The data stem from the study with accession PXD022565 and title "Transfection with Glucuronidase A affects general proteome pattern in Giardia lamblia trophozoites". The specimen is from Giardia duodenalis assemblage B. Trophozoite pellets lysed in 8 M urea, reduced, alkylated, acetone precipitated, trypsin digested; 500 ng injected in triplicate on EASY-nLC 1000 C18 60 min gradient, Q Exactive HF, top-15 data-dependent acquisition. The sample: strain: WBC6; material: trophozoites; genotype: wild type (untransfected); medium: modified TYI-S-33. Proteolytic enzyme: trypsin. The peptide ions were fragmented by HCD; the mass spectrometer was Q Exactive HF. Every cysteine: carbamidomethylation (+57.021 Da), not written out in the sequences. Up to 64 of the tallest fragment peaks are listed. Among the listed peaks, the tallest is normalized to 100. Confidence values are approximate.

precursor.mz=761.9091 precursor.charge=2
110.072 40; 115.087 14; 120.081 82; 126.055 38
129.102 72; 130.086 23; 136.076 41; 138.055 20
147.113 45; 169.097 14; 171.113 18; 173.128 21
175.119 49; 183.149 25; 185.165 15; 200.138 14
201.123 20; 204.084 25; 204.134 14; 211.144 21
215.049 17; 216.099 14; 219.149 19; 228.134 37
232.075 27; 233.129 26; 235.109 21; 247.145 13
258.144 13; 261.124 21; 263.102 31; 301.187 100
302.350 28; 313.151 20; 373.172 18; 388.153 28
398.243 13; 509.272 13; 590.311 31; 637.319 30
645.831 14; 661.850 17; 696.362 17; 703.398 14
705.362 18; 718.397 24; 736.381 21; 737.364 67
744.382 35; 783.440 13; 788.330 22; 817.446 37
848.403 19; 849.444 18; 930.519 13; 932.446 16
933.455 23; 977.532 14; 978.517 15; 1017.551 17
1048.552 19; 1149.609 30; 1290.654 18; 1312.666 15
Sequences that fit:
1. IPYTAQLVSTNSTK	near certain, 99%
Modifications: none
Calculated monoisotopic mass: 1521.8039 Da
Error: -0.1 ppm
Bond coverage: 8 of 13
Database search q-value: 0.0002
Interpreted peaks: 129.10 is y1-H2O | 130.09 is y1-NH3 | 136.08 is Imm-Y | 147.11 is y1 | 183.15 is a2 | 211.14 is b2 | 637.32 is y6 | 696.36 is y13-H2O^2 | 705.36 is y13^2 | 736.38 is y7 | 977.53 is y9 | 1048.55 is y10 | 1149.61 is y11 | 1312.67 is y12